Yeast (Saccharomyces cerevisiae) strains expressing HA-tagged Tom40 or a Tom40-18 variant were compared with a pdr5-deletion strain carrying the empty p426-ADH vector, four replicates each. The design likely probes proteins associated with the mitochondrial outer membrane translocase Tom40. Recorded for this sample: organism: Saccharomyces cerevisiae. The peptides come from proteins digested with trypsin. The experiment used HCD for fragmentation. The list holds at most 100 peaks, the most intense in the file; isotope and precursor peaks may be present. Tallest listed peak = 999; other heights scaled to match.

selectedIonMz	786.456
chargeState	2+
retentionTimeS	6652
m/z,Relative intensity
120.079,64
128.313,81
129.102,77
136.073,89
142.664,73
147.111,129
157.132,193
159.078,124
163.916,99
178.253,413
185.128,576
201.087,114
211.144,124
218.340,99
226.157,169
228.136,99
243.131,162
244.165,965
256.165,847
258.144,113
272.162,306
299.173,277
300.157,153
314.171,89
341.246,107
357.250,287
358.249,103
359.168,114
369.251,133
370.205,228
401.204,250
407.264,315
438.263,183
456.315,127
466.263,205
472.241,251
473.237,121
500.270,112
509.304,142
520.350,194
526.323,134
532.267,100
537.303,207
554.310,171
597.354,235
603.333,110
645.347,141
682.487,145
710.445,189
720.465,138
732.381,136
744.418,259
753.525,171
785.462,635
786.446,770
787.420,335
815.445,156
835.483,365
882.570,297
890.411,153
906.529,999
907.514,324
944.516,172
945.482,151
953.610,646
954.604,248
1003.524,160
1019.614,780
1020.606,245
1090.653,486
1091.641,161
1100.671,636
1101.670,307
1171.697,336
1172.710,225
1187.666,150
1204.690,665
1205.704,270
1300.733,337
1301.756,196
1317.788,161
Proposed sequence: TGIEAFAEALLVIPK
Probability: 99%
Intensity explained: 32%
Measured neutral mass: 1570.897 Da
Peaks accounted for:
* 244.165 = y2+
* 953.610 = y9+
* 1100.671 = y10+
* 1300.733 = y12+
* 1171.697 = y11+
* 1101.670 = y10+ isotope
* 272.162 = b3+
* 882.570 = y8+
* 357.250 = y3+
* 472.241 = b5+
* 401.204 = b4+
* 954.604 = y9+ isotope
* 1172.710 = y11+ isotope
* 753.525 = y7+
* 226.157 = y2-H2O+
* 1003.524 = b10+
* 300.157 = GIE internal
* 890.411 = b9+
* 682.487 = y6+
* 147.111 = y1+
* 456.315 = y4+
* 159.078 = b2+
* 314.171 = IEA internal
* 129.102 = y1-H2O+
* 120.079 = imm. F
Another precursor seems to contribute: LAALNALADSLIFIK [z=2] - b2+ 185.128, b3+ 256.165, b4+ 369.251, y3+ 407.264, y4+ 520.350, y6+ 720.465, y8+ 906.529, y9+ 1019.614, y10+ 1090.653, y11+ 1204.690